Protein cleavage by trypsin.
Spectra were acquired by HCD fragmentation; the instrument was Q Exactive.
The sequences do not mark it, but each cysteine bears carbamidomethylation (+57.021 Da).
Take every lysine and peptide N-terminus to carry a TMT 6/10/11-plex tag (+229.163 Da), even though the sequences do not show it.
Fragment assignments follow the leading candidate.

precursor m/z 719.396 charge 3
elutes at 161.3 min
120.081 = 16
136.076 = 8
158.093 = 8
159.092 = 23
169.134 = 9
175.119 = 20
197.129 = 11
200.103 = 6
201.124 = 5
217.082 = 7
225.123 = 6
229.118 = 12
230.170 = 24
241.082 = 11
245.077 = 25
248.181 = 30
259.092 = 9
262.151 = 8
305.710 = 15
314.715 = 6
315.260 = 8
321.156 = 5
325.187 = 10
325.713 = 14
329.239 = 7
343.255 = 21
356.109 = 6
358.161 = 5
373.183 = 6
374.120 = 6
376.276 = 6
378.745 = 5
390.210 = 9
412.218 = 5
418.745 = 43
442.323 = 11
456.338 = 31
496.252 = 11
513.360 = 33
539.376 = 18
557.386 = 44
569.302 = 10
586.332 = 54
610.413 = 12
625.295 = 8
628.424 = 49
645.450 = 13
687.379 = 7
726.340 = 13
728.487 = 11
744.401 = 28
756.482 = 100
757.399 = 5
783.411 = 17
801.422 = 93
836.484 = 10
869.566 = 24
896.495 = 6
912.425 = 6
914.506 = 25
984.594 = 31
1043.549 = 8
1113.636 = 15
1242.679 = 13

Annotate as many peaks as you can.
175.119: y1 +R
262.151: y2 +S
390.210: y3 +Q
586.332: y5 +PV
687.379: y6 +T
744.401: y7 +G
801.422: y8 +G
914.506: y9 +L
1043.549: y10 +E
343.255: b1 +I
456.338: b2 +L
557.386: b3 +T
628.424: b4 +A
756.482: b5 +Q
869.566: b6 +L
984.594: b7 +D
1113.636: b8 +E
1242.679: b9 +E
158.093: y1-NH3
373.183: y3-NH3
569.302: y5-NH3
783.411: y8-H2O
896.495: y9-H2O
539.376: b3-H2O
610.413: b4-H2O
315.260: a1
728.487: a5
169.134: int. PV-CO
197.129: int. PV
200.103: int. AQ
201.124: int. LD-CO
217.082: int. DE-CO
229.118: int. LD
241.082: int. EE-H2O
245.077: int. DE
259.092: int. EE
325.187: int. PVQ
356.109: int. DEE-H2O
358.161: int. LDE
374.120: int. DEE
412.218: int. PVQS
230.170: intact tag

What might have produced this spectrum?
ILTAQLDEELGGTPVQSR [0.99]

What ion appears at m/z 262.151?
It is y2 at m/z 262.151: the last 2 residues (SR), charge 1+.

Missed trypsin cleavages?
Count: 0.

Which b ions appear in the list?
b1, b2, b3, b4, b5, b6, b7, b8 and b9.